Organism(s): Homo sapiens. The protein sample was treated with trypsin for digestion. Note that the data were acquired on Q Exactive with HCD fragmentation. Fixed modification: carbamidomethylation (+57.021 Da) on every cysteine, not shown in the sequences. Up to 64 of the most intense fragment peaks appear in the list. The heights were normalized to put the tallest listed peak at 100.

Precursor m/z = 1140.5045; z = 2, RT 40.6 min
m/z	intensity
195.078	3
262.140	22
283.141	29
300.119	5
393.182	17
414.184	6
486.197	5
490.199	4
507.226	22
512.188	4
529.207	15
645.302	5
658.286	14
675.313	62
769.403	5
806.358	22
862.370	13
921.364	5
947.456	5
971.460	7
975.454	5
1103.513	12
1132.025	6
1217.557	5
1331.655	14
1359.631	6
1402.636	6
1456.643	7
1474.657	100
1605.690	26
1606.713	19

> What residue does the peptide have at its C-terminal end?
Lysine, written K.

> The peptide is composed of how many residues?
It contains 20 residues.

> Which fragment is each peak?
262.140 → y2+ +DK
393.182 → y3+ +M
507.226 → y4+ +N
675.313 → y6+ +PA
806.358 → y7+ +M
862.370 → b7+
975.454 → b8+ +L
1103.513 → b9+ +Q
1217.557 → b10+ +N
1359.631 → b12+ +AA
1474.657 → b13+ +D
1605.690 → b14+ +M
490.199 → y4-NH3+
658.286 → y6-NH3+
300.119 → b3-H2O+
486.197 → b4-H2O+
1456.643 → b13-H2O+
947.456 → a8+
283.141 → int. PAN
414.184 → int. MPAN
529.207 → int. PANMD

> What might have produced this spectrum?
[Acetyl]-STSWSDRLQNAADMPANMDK
Certainty: very strong
Competing matches: none